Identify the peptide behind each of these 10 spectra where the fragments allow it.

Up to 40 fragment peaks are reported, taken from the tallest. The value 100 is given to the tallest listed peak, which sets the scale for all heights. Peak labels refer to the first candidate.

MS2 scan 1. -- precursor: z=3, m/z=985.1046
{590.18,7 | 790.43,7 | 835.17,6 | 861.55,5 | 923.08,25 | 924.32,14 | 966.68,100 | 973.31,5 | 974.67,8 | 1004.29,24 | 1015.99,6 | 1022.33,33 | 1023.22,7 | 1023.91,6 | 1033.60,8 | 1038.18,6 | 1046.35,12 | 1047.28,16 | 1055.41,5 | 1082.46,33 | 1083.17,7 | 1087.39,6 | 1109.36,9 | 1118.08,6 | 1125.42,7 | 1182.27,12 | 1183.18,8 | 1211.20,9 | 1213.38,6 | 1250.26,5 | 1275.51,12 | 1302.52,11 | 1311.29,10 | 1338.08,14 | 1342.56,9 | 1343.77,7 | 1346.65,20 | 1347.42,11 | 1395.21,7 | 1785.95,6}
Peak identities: 590.18 y6 | 790.43 y8 | 861.55 y9 | 923.08 y18^2 | 966.68 y19^2 | 974.67 y10 | 1004.29 b9-H2O | 1022.33 b9 | 1023.22 b9 isotope | 1033.60 b20-H3PO4^2 | 1038.18 b19-H2O^2 | 1047.28 b19^2 | 1082.46 b20^2 | 1087.39 y11 | 1109.36 b10 | 1118.08 b21^2 | 1182.27 b22^2 | 1211.20 b23^2 | 1275.51 b24^2 or b12-H2O | 1302.52 b25-H2O^2 or b25-NH3^2 | 1311.29 b25^2 | 1338.08 b26-H2O^2 or b26-NH3^2 | 1346.65 b26^2 | 1395.21 b27-H2O^2
Peptide candidates:
1. TS(ph)LTS(ph)VDSASPSPAYELLLAAEGEAADK	0.30
2. TSLT(ph)S(ph)VDSASPSPAYELLLAAEGEAADK	0.15
3. TS(ph)LT(ph)SVDSASPSPAYELLLAAEGEAADK	0.15
4. T(ph)SLTS(ph)VDSASPSPAYELLLAAEGEAADK	0.05

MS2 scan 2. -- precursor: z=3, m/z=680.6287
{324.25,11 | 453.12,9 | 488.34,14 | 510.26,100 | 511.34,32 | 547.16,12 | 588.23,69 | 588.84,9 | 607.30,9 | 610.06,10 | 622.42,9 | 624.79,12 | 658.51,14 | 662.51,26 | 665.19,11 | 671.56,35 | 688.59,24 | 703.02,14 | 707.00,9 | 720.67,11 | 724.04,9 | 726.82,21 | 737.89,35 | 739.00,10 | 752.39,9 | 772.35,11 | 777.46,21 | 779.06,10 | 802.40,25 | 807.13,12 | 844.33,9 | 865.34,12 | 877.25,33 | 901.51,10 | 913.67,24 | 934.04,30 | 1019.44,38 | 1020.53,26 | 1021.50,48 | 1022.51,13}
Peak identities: 510.26 y9^2 | 588.23 y10^2 | 665.19 b6 | 688.59 y12^2 or b13-H2O^2 | 737.89 y13^2 | 752.39 b7 | 802.40 y14^2 | 865.34 b8 | 1019.44 y9 | 1021.50 b9 | 1022.51 b9 isotope
Peptide candidates:
1. (pyro)-QAS(ph)SEVSLRPTSSVFS(ph)SK	0.20
2. (pyro)-QAS(ph)SEVSLRPTSSVFSS(ph)K	0.15
3. (pyro)-QASS(ph)EVSLRPTSSVFS(ph)SK	0.15
4. (pyro)-QAS(ph)SEVSLRPTSS(ph)VFSSK	0.10

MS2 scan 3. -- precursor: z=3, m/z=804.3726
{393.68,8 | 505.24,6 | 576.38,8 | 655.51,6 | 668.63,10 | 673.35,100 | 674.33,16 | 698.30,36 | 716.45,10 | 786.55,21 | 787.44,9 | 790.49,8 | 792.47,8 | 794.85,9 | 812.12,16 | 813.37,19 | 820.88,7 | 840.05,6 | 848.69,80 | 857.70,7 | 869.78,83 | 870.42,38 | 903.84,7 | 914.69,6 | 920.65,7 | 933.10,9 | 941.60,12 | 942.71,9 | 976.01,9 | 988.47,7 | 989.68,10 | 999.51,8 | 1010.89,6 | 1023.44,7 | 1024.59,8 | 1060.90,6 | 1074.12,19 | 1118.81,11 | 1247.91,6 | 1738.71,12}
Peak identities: 393.68 y8^2 | 505.24 y5 | 576.38 y6 | 673.35 y7 | 674.33 y7 isotope | 698.30 b9-H2O | 716.45 b9 | 786.55 y8 | 787.44 y8 isotope | 813.37 b10 or b20^2 | 820.88 b21-H3PO4^2 | 848.69 y19^2 | 869.78 b21^2 or b22-H3PO4^2 | 870.42 b11 | 914.69 y10 | 941.60 b12 | 989.68 b24^2 | 1118.81 b27^2 | 1738.71 b21
Peptide candidates:
1. AAGSGALGMPGAS(ph)STSGGGALPAASATR	0.30
2. AAGSGALGMPGASSTS(ph)GGGALPAASATR	0.25
3. AAGSGALGMPGASS(ph)TSGGGALPAASATR	0.20
4. AAGSGALGMPGASST(ph)SGGGALPAASATR	0.15

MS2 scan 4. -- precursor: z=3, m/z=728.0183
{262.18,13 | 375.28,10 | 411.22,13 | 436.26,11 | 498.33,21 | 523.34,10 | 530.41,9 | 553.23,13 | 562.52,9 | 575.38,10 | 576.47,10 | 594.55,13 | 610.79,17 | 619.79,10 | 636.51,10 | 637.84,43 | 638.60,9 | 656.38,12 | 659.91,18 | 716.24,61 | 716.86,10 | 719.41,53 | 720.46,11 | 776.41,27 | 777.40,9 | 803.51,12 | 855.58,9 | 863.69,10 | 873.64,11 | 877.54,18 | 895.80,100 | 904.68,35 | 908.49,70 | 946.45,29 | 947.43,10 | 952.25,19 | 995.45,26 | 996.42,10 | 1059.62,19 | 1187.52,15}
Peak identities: 262.18 b2 | 375.28 b3 | 411.22 y3 | 498.33 y9^2 | 530.41 b11^2 | 562.52 y10^2 | 594.55 b12^2 | 637.84 b13^2 | 656.38 b6-H2O | 855.58 y18-H3PO4^2 | 877.54 b18-H2O^2 | 904.68 y18^2 | 908.49 y8 | 946.45 b10 | 947.43 b10 isotope | 995.45 y9 | 996.42 y9 isotope | 1059.62 b11 | 1187.52 b12
Peptide candidates:
1. FNLPDSSGGALQSPTLSVS(ph)PK	0.80
2. FNLPDSSGGALQSPTLS(ph)VSPK	0.10

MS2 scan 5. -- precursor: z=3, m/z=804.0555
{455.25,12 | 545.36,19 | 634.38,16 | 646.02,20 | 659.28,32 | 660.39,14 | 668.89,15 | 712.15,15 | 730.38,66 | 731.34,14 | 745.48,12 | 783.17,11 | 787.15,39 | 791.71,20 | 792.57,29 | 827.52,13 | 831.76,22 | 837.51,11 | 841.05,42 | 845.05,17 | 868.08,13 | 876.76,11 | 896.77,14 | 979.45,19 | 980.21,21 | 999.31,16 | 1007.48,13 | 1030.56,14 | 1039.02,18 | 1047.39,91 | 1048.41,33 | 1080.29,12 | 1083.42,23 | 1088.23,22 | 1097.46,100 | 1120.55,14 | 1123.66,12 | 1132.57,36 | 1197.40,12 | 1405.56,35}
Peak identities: 545.36 y5 | 646.02 y12^2 | 659.28 y6 | 660.39 y6 isotope | 668.89 b12^2 | 730.38 y7 | 731.34 y7 isotope | 827.52 b16-H3PO4^2 | 831.76 b15-H2O^2 | 841.05 b15^2 | 876.76 b16^2 | 979.45 y18^2 or a9 | 1007.48 b9 | 1047.39 b19^2 | 1083.42 b21-H3PO4^2 | 1088.23 b20-H2O^2 | 1097.46 b20^2 | 1120.55 b10 | 1123.66 b21-H2O^2 | 1132.57 b21^2 | 1405.56 b13-H2O
Peptide candidates:
1. VT(ph)TAPSLQELSESWAANDLVAK	0.40
2. VTT(ph)APSLQELSESWAANDLVAK	0.30
3. VTTAPS(ph)LQELSESWAANDLVAK	0.20

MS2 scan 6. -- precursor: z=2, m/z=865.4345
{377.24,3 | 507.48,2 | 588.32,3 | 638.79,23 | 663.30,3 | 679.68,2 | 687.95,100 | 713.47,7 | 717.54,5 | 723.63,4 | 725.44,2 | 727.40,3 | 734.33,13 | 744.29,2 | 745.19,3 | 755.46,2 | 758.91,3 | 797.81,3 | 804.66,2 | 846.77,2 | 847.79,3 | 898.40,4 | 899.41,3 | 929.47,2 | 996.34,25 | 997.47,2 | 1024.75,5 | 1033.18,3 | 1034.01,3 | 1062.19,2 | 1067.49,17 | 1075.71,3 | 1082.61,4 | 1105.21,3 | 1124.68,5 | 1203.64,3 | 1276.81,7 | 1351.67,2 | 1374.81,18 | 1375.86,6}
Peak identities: 588.32 y6 | 638.79 y14-H3PO4^2 | 663.30 b7 | 687.95 y14^2 | 717.54 b8-NH3 | 734.33 b8 | 755.46 y7 | 758.91 y16^2 | 898.40 y10-H3PO4 | 996.34 y10 | 997.47 y10 isotope | 1067.49 y11 | 1082.61 y12-H3PO4 | 1124.68 b12-H2O | 1276.81 y14-H3PO4 | 1374.81 y14 | 1375.86 y14 isotope
Peptide candidates:
1. VNAAPPLAPSGS(ph)TGALAR	0.70
2. VNAAPPLAPS(ph)GSTGALAR	0.15
3. VNAAPPLAPSGST(ph)GALAR	0.10

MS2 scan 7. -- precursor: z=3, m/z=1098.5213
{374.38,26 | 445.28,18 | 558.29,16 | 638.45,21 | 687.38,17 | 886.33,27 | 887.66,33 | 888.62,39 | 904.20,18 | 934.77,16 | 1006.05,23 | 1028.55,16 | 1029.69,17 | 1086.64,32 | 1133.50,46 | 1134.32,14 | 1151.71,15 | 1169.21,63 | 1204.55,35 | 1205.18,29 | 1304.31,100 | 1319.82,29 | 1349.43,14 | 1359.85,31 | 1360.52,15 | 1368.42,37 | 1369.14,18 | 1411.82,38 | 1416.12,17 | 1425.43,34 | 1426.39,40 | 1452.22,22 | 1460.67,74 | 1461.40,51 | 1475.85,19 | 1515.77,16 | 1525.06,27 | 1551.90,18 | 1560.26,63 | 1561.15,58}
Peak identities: 445.28 y4 | 558.29 y5 | 687.38 y6 | 886.33 y8 | 904.20 b11 | 934.77 b23^2 or y21^2 | 1006.05 b25^2 | 1028.55 y10 | 1133.50 b28^2 | 1169.21 b14 or b29^2 | 1204.55 b30^2 | 1304.31 b32^2 | 1319.82 b33-H3PO4^2 | 1349.43 y31-H2O^2 | 1368.42 b33^2 | 1411.82 b35-H3PO4^2 | 1416.12 b34-H2O^2 | 1425.43 y15 or b34^2 | 1426.39 b17 | 1460.67 b35^2 | 1475.85 b36-H3PO4^2 | 1515.77 b36-H2O^2 | 1525.06 b36^2 | 1560.26 b37^2
Peptide candidates:
1. GGAAS(ph)PGGTPAPPAAADGGGEAAAAALAAAQAELAQAR	0.50
2. GGAASPGGT(ph)PAPPAAADGGGEAAAAALAAAQAELAQAR	0.40

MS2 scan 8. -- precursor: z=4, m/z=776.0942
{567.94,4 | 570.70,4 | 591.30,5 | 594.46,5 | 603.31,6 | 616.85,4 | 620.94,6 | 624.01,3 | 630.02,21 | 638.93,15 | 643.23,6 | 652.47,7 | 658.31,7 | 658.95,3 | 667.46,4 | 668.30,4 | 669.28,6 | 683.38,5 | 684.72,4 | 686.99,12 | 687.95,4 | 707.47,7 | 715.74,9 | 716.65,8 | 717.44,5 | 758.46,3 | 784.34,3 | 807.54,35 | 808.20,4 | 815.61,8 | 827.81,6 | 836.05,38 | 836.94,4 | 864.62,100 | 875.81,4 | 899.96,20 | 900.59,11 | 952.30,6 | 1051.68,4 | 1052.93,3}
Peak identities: 567.94 b12-H3PO4^2 | 603.31 b13-H3PO4^2 | 638.93 b14-H3PO4^2 | 667.46 b15-H3PO4^2 | 686.99 y12^2 | 807.54 y15^2 | 836.05 y16^2 | 864.62 y17^2 | 899.96 y18^2
Peptide candidates:
1. FTPTS(ph)PKPPAGAAAGGPSGFGAVHPY(ph)GSSDR	0.20
2. FTPTS(ph)PKPPAGAAAGGPSGFGAVHPYGSS(ph)DR	0.15
3. FT(ph)PTSPKPPAGAAAGGPSGFGAVHPY(ph)GSSDR	0.15
4. FTPTS(ph)PKPPAGAAAGGPSGFGAVHPYGS(ph)SDR	0.10

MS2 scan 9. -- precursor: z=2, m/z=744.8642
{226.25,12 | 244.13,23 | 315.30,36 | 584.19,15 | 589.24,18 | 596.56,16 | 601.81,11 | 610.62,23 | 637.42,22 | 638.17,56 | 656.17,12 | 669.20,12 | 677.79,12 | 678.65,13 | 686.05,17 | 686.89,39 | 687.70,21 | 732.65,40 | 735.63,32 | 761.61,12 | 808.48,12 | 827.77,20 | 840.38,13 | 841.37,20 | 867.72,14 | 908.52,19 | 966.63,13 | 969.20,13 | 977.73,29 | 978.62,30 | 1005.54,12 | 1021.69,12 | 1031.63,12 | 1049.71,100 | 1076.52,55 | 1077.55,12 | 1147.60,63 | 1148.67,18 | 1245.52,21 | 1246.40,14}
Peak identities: 226.25 y2-H2O | 244.13 y2 | 315.30 y3 | 584.19 b6-H3PO4 | 596.56 y6-H3PO4 | 638.17 y11^2 | 735.63 precursor-H2O^2 | 908.52 b8 | 1031.63 y9 | 1076.52 b10-H3PO4 | 1077.55 b10-H3PO4 isotope | 1147.60 b11-H3PO4 | 1148.67 b11-H3PO4 isotope | 1245.52 b11 | 1246.40 b11 isotope
Peptide candidates:
1. TLSRGS(ph)ILS(ph)VAPK	0.65
2. TLS(ph)RGSILS(ph)VAPK	0.25
3. T(ph)LSRGSILS(ph)VAPK	0.05

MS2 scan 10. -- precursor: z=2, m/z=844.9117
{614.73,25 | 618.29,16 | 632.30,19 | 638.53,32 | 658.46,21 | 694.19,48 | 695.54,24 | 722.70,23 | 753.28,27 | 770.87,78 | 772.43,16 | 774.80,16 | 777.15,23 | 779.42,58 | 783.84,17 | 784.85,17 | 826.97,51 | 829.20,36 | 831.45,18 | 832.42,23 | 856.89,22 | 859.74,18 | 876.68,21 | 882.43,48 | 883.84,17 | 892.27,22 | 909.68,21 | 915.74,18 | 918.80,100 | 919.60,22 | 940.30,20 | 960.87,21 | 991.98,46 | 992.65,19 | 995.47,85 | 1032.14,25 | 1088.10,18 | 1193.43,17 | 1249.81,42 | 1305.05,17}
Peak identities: 694.19 b7 | 882.43 y8 | 995.47 y9
Peptide candidates:
1. TAM(ox)SSSILST(ph)PVLSAK	0.35
2. TAM(ox)SSSILS(ph)TPVLSAK	0.25

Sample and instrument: The study asks which phosphorylation events depend on the kinase TAR1 in Chlamydomonas reinhardtii under photoautotrophic nitrogen-deficient conditions with air containing 5% CO2. Wild type, the tar1-1 mutant and a third line (C1, probably a complemented line) were sampled at 0, 0.5 and 6 h, with four replicates each, for phosphoproteomics. Digest: trypsin. The mass spectrometer used for acquisition was LTQ Orbitrap. Fragment masses are of low resolution, good to about 0.5 m/z.